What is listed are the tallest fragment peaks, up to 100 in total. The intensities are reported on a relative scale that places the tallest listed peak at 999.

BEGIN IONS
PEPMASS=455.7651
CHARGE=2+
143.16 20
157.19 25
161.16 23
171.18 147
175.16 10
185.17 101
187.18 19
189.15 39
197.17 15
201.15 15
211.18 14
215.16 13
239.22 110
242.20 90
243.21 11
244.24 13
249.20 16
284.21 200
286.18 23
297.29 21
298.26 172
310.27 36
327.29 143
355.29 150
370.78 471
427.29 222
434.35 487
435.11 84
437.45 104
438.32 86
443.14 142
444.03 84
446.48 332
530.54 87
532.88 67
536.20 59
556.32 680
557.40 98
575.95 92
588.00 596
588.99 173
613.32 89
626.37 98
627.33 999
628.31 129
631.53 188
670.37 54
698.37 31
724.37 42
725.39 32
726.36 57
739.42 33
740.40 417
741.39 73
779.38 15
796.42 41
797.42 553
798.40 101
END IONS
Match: IGLAEEIR[Label:13C(6)15N(4)] 0.99
PTMs: a heavy SILAC label on R8
Error: -0.3 ppm
Share of listed intensity explained: 63%
Backbone bonds with an ion: 7 of 7
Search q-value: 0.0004
From protein: Acetyl-CoA carboxylase 1 (ACACA, Q13085)
Species: Homo sapiens
Neutral mass: 909.516 Da
Order not fixed by the main ion series: none
Annotation: 143.16 -> a2 | 171.18 -> b2 | 185.17 -> y1 | 284.21 -> b3 | 298.26 -> y2 | 327.29 -> a4 | 355.29 -> b4 | 370.78 -> y6^2+ | 427.29 -> y3 | 446.48 -> prec-18^2+ | 556.32 -> y4 | 557.40 -> y4 13C | 613.32 -> b6 | 627.33 -> y5 | 628.31 -> y5 13C | 698.37 -> a7 | 726.36 -> b7 | 740.40 -> y6 | 741.39 -> y6 13C | 797.42 -> y7 | 798.40 -> y7 13C

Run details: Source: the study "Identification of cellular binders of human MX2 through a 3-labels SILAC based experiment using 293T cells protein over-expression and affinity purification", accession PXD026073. The sample comes from Homo sapiens. Recorded for this sample: strain: 293T; material: cell lysate; extract: streptavidin affinity purification. The proteins had been digested by trypsin. Data acquired on LTQ Orbitrap Velos. The fragment scans are low resolution (about ±0.5 m/z).